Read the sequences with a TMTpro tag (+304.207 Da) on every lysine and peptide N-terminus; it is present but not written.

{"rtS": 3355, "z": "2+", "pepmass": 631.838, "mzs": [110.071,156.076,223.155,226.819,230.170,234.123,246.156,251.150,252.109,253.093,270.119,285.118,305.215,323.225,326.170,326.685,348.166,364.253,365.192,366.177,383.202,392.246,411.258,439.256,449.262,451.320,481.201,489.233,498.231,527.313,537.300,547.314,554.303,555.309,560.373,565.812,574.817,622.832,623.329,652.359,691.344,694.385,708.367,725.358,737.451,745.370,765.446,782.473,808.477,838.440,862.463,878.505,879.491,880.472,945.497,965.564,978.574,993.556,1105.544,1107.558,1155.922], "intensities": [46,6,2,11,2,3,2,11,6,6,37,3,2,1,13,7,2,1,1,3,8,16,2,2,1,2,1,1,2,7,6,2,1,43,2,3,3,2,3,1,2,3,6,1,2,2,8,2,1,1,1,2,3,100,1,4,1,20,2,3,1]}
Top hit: SYPLDIHN [very strong]
PTMs: only the fixed ones
Formula: C51[13C]7H88N12[15N]2O17
Bond coverage: 7 of 7
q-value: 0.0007
Residues the ladder does not order: none
Assignments: 270.119 = y2 | 383.202 = y3 | 498.231 = y4 | 708.367 = y6 | 392.246 = b1 | 555.309 = b2 | 652.359 = b3 | 765.446 = b4 | 880.472 = b5 | 993.556 = b6 | 565.812 = b7^2+ | 252.109 = y2-H2O | 253.093 = y2-NH3 | 365.192 = y3-H2O | 366.177 = y3-NH3 | 481.201 = y4-NH3 | 691.344 = y6-NH3 | 537.300 = b2-H2O | 862.463 = b5-H2O | 364.253 = a1 | 527.313 = a2 | 737.451 = a4 | 965.564 = a6 | 622.832 = prec-H2O^2+ | 623.329 = prec-NH3^2+ | 223.155 = int IH-CO | 251.150 = int IH | 326.170 = int PLD | 439.256 = int PLDI | 489.233 = int YPLD | 110.071 = immonium H | 305.215 = whole tag

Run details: Cleaved with trypsin. MS/MS acquired on Orbitrap Fusion Lumos.